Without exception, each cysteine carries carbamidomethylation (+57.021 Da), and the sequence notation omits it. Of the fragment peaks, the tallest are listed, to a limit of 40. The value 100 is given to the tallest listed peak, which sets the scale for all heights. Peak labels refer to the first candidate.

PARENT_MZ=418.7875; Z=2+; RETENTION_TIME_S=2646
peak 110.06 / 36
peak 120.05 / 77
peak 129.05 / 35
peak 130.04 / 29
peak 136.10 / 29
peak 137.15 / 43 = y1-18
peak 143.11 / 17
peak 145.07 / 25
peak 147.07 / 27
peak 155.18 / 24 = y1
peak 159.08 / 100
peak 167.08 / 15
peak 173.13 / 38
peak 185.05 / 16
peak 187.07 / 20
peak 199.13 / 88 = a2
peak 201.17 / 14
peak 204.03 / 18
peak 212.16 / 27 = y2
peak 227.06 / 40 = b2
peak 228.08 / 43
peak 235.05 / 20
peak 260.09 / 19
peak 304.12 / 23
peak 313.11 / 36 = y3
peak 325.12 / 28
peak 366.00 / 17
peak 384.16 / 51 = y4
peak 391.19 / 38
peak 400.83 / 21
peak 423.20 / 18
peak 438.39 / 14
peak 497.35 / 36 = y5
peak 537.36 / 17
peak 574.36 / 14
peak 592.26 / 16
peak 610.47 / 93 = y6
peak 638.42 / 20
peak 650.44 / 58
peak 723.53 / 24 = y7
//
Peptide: LLLIATGK(+8.01) (confidence 65%) or IIIPPRK (confidence 35%)
Measured neutral mass: 835.560 Da

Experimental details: The sample derives from Homo sapiens. SILAC-labelled HEK293 Flp-In T-REx cells, siRNA knockdown for 72 h, equal lysate amounts mixed, urea lysis, reduction/alkylation, tryptic in-solution digestion; Vanquish Neo UHPLC coupled to Orbitrap Ascend Tribrid. The proteins had been digested by trypsin. For these measurements the instrument was Orbitrap Ascend and fragmentation was done by HCD. Fragment m/z values are accurate only to about 0.5.